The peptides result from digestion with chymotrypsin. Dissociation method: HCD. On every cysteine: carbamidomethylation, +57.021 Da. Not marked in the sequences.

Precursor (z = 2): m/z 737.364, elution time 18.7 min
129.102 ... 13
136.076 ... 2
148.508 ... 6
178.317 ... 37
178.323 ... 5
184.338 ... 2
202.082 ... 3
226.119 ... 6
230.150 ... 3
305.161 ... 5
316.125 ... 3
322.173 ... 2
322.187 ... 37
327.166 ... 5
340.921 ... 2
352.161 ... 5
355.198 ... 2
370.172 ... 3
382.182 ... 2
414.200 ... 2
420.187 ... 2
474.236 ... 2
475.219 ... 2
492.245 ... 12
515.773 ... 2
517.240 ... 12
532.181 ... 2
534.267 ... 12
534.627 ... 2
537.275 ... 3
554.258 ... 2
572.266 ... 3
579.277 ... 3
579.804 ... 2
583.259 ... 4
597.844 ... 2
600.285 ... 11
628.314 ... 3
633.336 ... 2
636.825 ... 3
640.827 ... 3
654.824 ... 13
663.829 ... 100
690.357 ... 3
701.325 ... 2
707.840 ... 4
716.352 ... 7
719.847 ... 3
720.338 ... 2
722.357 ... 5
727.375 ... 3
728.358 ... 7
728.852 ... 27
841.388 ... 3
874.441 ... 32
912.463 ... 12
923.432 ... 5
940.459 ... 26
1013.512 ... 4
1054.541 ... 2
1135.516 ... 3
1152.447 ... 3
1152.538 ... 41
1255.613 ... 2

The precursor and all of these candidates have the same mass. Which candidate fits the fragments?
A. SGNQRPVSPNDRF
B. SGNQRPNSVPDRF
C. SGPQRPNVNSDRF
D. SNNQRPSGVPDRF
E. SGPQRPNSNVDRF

Candidate D. Matched b and y ions: 3 for A, 7 for B, 4 for C, 15 for D and 4 for E.

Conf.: 99%
Fragment assignments:
202.082,b2
305.161,y2-NH3
316.125,b3
322.187,y2
420.187,y3-NH3
515.773,y9++
517.240,y4-NH3
534.267,y4
579.804,y10++
583.259,b5-NH3
600.285,b5
628.314,y11-NH3++
633.336,y5
636.825,y11++
654.824,b12++
690.357,y6
728.358,p-H2O++
728.852,p-NH3++
841.388,b8
874.441,y8
912.463,a9
923.432,b9-NH3
940.459,b9
1013.512,y9-NH3
1135.516,b11-NH3
1152.538,b11
1255.613,y11-NH3